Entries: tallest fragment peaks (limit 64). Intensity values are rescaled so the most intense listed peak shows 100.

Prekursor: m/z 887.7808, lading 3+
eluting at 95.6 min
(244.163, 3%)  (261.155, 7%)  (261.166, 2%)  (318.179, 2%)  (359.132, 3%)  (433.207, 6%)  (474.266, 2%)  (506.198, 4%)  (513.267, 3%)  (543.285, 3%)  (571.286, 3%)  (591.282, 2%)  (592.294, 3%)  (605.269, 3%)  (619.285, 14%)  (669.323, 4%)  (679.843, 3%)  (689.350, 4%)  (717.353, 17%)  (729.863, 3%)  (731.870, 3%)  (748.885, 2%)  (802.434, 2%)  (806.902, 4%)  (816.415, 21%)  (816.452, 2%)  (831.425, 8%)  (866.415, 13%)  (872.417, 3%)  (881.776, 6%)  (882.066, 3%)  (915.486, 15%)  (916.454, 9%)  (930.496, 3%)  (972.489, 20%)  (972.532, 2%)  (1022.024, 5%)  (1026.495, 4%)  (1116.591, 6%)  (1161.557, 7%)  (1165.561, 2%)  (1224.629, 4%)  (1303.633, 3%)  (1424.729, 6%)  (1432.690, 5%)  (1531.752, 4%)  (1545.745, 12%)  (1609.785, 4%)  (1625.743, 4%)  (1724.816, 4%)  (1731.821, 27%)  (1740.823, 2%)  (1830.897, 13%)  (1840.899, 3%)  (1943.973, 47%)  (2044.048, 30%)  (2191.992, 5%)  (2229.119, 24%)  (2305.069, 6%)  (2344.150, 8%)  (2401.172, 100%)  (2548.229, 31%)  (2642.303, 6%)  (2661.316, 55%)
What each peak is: y2 244.16; y13++ 729.86; y14 1545.75; y15 1731.82; y15++ 866.42; y16 1830.90; y17 1943.97; y17++ 972.49; y18++ 1022.02; y19 2229.12; y20 2344.15; y21 2401.17; y22 2548.23; b2 261.16; b3 318.18; b4 433.21; b5 619.29; b7 831.43; b8 930.50; b9 1116.59; b19 2191.99; b20 2305.07; precursor-H2O+++ 881.78; precursor 2661.32; internal GDW 359.13; internal FGDW 506.20
Suggested sequence: IFGDWVLVWSTTDHDGYQALIPK
Chance of being right: 99%
Elemental formula: C126H181N29O35; Matched intensity: 68%; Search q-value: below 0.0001; Source protein: Saxitoxin and tetrodotoxin-binding protein 1-like (LOC116064680, A0A8C9ZCQ8); Measured neutral mass: 2660.321 Da; Stretches of unproven order: T11-A19, P22-K23

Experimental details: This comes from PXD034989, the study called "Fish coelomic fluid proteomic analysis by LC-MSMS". The enzyme used for digestion was trypsin. Data acquired on timsTOF Pro.